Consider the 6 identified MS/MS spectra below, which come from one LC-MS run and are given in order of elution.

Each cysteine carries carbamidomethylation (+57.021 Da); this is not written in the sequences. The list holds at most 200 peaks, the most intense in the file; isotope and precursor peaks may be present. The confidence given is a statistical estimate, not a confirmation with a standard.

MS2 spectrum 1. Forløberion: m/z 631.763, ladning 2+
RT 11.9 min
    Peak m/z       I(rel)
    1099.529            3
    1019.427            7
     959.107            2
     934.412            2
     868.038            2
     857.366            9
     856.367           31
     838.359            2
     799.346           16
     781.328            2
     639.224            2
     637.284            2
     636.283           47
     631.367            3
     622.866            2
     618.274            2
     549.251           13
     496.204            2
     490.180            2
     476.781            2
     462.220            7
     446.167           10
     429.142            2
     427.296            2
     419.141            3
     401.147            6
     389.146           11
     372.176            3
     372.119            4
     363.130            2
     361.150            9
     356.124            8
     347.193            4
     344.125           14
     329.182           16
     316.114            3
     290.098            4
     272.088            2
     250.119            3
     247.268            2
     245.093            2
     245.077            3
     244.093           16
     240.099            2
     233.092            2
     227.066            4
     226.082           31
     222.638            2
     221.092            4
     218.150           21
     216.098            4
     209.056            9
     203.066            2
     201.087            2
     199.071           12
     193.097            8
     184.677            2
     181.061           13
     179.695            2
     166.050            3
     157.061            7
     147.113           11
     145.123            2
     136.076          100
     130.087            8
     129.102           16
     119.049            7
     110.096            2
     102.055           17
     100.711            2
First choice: ENYGYSSDEAK
Estimated confidence: near certain, 99%
Next best: -
Matched intensity: 75%
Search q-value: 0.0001
Annotation:
102.055 → a1
129.102 → y1-H2O
130.087 → y1-NH3
136.076 → imm(Y)
147.113 → y1
193.097 → YG-CO internal
201.087 → EA internal
203.066 → SD internal
216.098 → a2
218.150 → y2
221.092 → YG internal
226.082 → b2-H2O
227.066 → b2-NH3
244.093 → b2
245.077 → DE internal
272.088 → SSD-H2O internal
290.098 → SSD internal
316.114 → DEA internal
329.182 → y3-H2O
347.193 → y3
389.146 → b3-H2O
419.141 → SSDE internal
446.167 → b4-H2O
462.220 → y4
549.251 → y5
618.274 → y6-H2O
636.283 → y6
637.284 → y6 iso1
799.346 → y7
838.359 → y8-H2O
856.367 → y8
857.366 → y8 iso1
1019.427 → y9

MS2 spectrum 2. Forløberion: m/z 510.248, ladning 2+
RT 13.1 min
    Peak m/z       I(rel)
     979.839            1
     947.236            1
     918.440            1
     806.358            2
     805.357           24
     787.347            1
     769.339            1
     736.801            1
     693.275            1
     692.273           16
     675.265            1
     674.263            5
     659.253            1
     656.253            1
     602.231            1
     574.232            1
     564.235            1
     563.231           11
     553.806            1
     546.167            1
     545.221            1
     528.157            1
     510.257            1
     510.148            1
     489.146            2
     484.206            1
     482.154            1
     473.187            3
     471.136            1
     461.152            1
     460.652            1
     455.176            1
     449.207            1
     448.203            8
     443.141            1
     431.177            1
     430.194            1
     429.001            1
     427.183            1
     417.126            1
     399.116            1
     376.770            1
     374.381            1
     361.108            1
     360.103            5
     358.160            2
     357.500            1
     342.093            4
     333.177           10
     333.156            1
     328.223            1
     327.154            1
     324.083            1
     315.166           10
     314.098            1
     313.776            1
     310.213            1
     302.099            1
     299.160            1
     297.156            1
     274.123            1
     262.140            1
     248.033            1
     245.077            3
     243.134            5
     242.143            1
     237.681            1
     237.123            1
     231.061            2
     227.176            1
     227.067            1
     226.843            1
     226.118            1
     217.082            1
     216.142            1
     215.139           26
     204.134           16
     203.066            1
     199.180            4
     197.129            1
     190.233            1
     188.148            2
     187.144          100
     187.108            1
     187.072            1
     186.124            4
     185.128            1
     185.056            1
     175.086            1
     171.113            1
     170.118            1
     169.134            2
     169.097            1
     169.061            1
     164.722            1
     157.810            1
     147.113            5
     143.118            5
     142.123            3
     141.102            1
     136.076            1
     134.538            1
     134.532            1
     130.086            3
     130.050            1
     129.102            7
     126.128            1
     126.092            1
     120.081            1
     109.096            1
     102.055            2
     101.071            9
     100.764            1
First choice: TLIEDDEGK
Estimated confidence: near certain, 99%
Next best: -
Matched intensity: 87%
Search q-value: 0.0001
Organism: Mus musculus
Annotation:
102.055 → imm(E)
129.102 → y1-H2O
130.086 → y1-NH3
147.113 → y1
169.061 → EG-H2O internal
186.124 → y2-H2O
187.072 → EG internal
187.108 → y2-NH3
187.144 → a2
188.148 → a2 iso1
197.129 → b2-H2O
199.180 → LI-CO internal
203.066 → DD-CO internal
204.134 → y2
215.139 → b2
216.142 → b2 iso1
217.082 → ED-CO internal
227.067 → ED-H2O internal
227.176 → LI internal
231.061 → DD internal
243.134 → IE internal
245.077 → ED internal
302.099 → DEG internal
310.213 → b3-H2O
315.166 → y3-H2O
328.223 → b3
333.177 → y3
342.093 → EDD-H2O internal
358.160 → IED internal
360.103 → EDD internal
361.108 → EDD internal iso1
417.126 → DDEG internal
430.194 → y4-H2O
431.177 → y4-NH3
448.203 → y4
449.207 → y4 iso1
473.187 → IEDD internal
489.146 → EDDE internal
545.221 → y5-H2O
563.231 → y5
564.235 → y5 iso1
674.263 → y6-H2O
675.265 → y6-H2O iso1
692.273 → y6
693.275 → y6 iso1
787.347 → y7-H2O
805.357 → y7
806.358 → y7 iso1
918.440 → y8

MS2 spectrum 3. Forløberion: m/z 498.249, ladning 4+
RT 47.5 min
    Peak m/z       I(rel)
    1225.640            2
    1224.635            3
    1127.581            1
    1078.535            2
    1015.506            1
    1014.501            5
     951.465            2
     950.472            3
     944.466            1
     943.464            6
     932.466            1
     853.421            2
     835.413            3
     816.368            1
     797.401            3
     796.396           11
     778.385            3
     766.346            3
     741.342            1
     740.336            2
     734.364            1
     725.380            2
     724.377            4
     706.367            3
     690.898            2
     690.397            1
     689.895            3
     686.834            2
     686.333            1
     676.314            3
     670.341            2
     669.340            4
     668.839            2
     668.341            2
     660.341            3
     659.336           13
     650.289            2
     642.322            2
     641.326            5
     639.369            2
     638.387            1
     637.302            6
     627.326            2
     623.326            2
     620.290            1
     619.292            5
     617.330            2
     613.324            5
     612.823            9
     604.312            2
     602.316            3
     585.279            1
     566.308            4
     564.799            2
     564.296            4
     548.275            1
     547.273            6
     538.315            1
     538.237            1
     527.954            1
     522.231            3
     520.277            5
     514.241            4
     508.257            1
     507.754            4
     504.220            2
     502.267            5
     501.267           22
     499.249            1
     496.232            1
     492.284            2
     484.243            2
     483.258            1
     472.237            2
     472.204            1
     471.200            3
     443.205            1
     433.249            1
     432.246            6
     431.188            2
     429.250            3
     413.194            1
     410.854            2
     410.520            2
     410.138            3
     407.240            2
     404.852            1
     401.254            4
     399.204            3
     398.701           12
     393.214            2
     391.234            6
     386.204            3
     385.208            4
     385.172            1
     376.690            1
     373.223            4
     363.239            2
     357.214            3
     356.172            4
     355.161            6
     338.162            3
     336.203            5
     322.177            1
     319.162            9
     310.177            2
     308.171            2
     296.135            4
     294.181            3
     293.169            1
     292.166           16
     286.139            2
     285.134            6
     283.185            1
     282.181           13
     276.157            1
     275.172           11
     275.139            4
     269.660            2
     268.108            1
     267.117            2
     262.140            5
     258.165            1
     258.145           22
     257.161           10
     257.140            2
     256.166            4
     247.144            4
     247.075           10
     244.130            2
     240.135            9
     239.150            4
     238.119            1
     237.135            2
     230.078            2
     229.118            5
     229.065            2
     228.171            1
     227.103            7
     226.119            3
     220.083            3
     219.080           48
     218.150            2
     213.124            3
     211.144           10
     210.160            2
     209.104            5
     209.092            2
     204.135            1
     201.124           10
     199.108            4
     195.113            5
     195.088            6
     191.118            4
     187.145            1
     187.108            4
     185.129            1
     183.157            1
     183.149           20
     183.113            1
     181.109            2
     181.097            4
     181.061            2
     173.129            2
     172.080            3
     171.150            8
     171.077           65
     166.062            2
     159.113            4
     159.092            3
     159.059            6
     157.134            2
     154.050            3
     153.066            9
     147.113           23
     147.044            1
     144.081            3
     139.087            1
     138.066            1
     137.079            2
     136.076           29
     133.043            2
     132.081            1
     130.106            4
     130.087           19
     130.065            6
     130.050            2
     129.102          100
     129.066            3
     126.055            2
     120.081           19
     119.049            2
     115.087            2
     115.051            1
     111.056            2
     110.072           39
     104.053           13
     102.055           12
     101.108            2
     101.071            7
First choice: DMYKVEPLAFHGTPEQK
Estimated confidence: near certain, 99%
Next best: -
Matched intensity: 66%
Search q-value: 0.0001
Organism: Mus musculus
Annotation:
101.071 → imm(Q)
101.108 → imm(K)
102.055 → imm(E)
104.053 → imm(M)
110.072 → imm(H)
120.081 → imm(F)
129.102 → y1-H2O
130.087 → y1-NH3
136.076 → imm(Y)
137.079 → imm(Y) iso1
147.113 → y1
157.134 → LA-CO internal
181.097 → TP-H2O internal
183.149 → PL-CO internal
185.129 → LA internal
195.088 → HG internal
199.108 → TP internal
201.124 → VE-CO internal
209.092 → EP-H2O internal
211.144 → PL internal
219.080 → a2
220.083 → a2 iso1
227.103 → EP internal
228.171 → KV internal
229.065 → b2-H2O
229.118 → VE internal
247.075 → b2
257.140 → FH-CO internal
257.161 → y2-H2O
258.145 → y2-NH3
258.165 → y2-H2O iso1
275.172 → y2
282.181 → PLA internal
283.185 → PLA internal iso1
285.134 → FH internal
286.139 → FH internal iso1
292.166 → YK internal
293.169 → YK internal iso1
296.135 → HGT internal
355.161 → PEQ internal
356.172 → AFH internal
357.214 → KVE internal
385.172 → GTPE internal
386.204 → y3-H2O
391.234 → YKV internal
398.701 → y7^2+
399.204 → y7^2+ iso1
410.138 → b3
413.194 → AFHG internal
429.250 → PLAF internal
443.205 → FHGT internal
472.237 → y8^2+
483.258 → y4-H2O
484.243 → y4-NH3
501.267 → y4
502.267 → y4 iso1
507.754 → y9^2+
508.257 → y9^2+ iso1
520.277 → YKVE internal
538.237 → b4
564.296 → y10^2+
564.799 → y10^2+ iso1
566.308 → PLAFH internal
602.316 → y5
604.312 → y11-NH3^2+
612.823 → y11^2+
613.324 → y11^2+ iso1
619.292 → b5-H2O
620.290 → b5-H2O iso1
623.326 → PLAFHG internal
637.302 → b5
641.326 → y6-H2O
659.336 → y6
660.341 → y6 iso1
668.341 → y12-H2O^2+
668.839 → y12-H2O^2+ iso1
766.346 → b6
778.385 → y7-H2O
796.396 → y7
797.401 → y7 iso1
943.464 → y8
944.466 → y8 iso1
1014.501 → y9
1015.506 → y9 iso1
1127.581 → y10
1224.635 → y11
1225.640 → y11 iso1

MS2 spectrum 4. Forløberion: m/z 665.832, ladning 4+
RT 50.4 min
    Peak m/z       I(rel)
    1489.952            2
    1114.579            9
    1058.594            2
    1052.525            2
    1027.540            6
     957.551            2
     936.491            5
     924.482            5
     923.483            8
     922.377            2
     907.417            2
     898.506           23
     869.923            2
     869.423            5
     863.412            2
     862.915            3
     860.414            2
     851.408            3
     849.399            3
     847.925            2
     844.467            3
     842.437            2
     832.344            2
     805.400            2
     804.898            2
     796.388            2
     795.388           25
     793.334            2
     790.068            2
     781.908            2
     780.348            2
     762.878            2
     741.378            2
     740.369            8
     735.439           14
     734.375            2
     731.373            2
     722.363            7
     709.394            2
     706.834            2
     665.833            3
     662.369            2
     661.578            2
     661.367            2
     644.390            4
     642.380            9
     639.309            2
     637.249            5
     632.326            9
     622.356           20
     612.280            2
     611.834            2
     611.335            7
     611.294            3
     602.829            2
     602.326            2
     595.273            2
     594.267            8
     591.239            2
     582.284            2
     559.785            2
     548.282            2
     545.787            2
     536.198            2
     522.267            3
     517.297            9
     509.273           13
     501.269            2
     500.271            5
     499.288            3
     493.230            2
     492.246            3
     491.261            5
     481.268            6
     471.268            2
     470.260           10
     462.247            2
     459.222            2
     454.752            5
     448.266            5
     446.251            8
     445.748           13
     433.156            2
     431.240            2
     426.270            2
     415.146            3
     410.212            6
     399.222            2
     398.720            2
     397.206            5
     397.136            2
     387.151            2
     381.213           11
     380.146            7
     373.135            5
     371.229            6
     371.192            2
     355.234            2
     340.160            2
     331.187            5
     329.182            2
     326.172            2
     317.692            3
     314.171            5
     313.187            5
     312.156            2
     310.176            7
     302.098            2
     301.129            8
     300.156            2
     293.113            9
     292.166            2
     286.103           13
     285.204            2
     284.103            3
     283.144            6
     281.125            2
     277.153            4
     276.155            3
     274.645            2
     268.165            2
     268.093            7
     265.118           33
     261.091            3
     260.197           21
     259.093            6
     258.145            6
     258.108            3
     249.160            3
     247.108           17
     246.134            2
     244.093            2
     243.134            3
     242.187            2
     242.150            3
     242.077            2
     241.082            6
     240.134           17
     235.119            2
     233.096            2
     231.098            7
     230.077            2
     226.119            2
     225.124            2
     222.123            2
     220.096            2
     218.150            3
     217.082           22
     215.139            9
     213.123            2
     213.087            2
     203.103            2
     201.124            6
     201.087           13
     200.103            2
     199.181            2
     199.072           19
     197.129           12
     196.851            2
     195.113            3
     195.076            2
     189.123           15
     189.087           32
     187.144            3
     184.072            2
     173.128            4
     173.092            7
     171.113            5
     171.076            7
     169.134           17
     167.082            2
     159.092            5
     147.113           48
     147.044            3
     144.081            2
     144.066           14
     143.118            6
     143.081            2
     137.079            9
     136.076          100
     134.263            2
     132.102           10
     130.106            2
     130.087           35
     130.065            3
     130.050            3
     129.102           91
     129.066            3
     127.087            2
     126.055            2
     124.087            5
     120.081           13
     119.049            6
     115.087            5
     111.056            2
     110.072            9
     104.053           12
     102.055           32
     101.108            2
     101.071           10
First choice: EYYRKPVAELTEEEKYDQELK
Estimated confidence: very likely, 90%
Next best: -
Matched intensity: 43%
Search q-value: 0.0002
Organism: Mus musculus
Annotation:
101.071 → imm(Q)
101.108 → imm(K)
102.055 → a1
129.102 → y1-H2O
130.087 → y1-NH3
136.076 → imm(Y)
137.079 → imm(Y) iso1
147.113 → y1
242.187 → y2-H2O
260.197 → y2
265.118 → a2
268.165 → PVA internal
293.113 → b2
300.156 → VAE internal
314.171 → AEL internal
371.192 → QEL internal
371.229 → y3-H2O
373.135 → DQE internal
397.206 → PVAE internal
410.212 → b6-H2O^2+
448.266 → YRK internal
462.247 → y7^2+
499.288 → y4-H2O
500.271 → y4-NH3
517.297 → y4
536.198 → YDQE internal
559.785 → b9-H2O^2+
582.284 → y9-H2O^2+
594.267 → b4-H2O
595.273 → b4-H2O iso1
612.280 → b4
632.326 → y5
661.578 → prec-NH3^4+
665.833 → prec^4+
722.363 → b5-H2O
731.373 → b12-H2O^2+
740.369 → b5
741.378 → b5 iso1
762.878 → y12^2+
790.068 → y19^3+
795.388 → y6
796.388 → y6 iso1
804.898 → b13^2+
805.400 → b13^2+ iso1
860.414 → b14-H2O^2+
862.915 → y14^2+
863.412 → y14^2+ iso1
869.423 → b14^2+
869.923 → b14^2+ iso1
923.483 → y7
924.482 → y7 iso1
936.491 → b7
1052.525 → y8

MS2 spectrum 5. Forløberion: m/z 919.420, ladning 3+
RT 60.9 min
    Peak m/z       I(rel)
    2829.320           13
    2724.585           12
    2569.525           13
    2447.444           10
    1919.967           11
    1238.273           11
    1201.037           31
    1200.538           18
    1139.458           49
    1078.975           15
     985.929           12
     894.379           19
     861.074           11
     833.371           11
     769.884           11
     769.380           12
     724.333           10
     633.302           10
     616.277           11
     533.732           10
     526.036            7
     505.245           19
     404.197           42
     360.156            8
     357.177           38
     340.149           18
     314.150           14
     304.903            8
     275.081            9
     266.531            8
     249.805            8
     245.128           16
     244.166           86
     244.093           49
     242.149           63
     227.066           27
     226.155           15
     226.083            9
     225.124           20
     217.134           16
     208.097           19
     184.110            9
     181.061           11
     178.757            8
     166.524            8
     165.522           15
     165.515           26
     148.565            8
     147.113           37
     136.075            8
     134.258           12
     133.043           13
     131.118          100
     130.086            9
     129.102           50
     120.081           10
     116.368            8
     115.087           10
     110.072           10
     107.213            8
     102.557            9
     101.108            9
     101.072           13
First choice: LQDPFSVYRCHTIMNCTQTCPK
Estimated confidence: very likely, 90%
Next best: -
Matched intensity: 60%
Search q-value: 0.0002
Organism: Mus musculus
Annotation:
101.072 → imm(Q)
101.108 → imm(K)
110.072 → imm(H)
120.081 → imm(F)
129.102 → y1-H2O
130.086 → y1-NH3
133.043 → imm(C(cam))
136.075 → imm(Y)
147.113 → y1
217.134 → PF-CO internal
225.124 → b2-NH3
226.155 → y2-H2O
242.149 → b2
244.093 → QD internal
244.166 → y2
245.128 → PF internal
275.081 → NC internal
340.149 → b3-NH3
357.177 → b3
360.156 → DPF internal
404.197 → y3
505.245 → y4
616.277 → y5-NH3
633.302 → y5
769.380 → b7-H2O
894.379 → y7
1139.458 → y9
1200.538 → y19^2+
1201.037 → y19^2+ iso1

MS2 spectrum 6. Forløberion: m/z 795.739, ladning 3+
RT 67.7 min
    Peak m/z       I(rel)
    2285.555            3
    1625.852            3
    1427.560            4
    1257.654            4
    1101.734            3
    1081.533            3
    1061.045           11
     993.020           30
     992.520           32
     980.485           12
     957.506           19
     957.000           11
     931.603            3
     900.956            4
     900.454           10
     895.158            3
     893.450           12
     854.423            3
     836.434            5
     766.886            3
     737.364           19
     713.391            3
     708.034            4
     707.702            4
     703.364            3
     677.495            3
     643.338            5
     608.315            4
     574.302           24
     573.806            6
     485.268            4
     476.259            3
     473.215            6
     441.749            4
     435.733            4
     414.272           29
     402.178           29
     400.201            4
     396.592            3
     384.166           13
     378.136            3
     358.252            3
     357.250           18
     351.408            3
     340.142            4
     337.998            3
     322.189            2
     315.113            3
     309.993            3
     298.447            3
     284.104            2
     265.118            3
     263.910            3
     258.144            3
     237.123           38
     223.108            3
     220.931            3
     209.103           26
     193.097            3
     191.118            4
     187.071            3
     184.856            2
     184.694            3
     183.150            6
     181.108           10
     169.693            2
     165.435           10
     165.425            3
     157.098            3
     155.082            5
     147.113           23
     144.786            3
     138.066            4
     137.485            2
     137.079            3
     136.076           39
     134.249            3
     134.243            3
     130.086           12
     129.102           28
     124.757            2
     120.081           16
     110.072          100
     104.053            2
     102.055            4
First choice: TYHAIQRYLSATSGVYCGPLK
Estimated confidence: near certain, 99%
Next best: -
Matched intensity: 78%
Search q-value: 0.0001
Organism: Mus musculus
Annotation:
110.072 → imm(H)
129.102 → y1-H2O
130.086 → y1-NH3
136.076 → imm(Y)
137.079 → imm(Y) iso1
147.113 → y1
155.082 → GP internal
157.098 → GV internal
181.108 → HA-CO internal
209.103 → HA internal
237.123 → a2
265.118 → b2
315.113 → CGP internal
322.189 → HAI internal
357.250 → y3
358.252 → y3 iso1
384.166 → b3-H2O
402.178 → b3
414.272 → y4
435.733 → b7^2+
473.215 → b4
573.806 → b9^2+
574.302 → y5
608.315 → b10-H2O^2+
703.364 → b12^2+
707.702 → y19^3+
708.034 → y19^3+ iso1
737.364 → y6
836.434 → y7
893.450 → y8
900.454 → y16^2+
900.956 → y16^2+ iso1
957.000 → y17^2+
957.506 → y17^2+ iso1
980.485 → y9
992.520 → y18^2+
993.020 → y18^2+ iso1
1061.045 → y19^2+
1081.533 → y10

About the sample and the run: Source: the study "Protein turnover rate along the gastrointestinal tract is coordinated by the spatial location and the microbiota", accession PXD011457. In terms of species, the sample is from Mus musculus. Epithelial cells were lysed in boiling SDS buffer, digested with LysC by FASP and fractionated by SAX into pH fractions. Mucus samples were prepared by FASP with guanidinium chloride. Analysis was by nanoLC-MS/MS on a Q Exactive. Sample conditions: fraction: SAX fraction pH 3. Fragmentation method: HCD.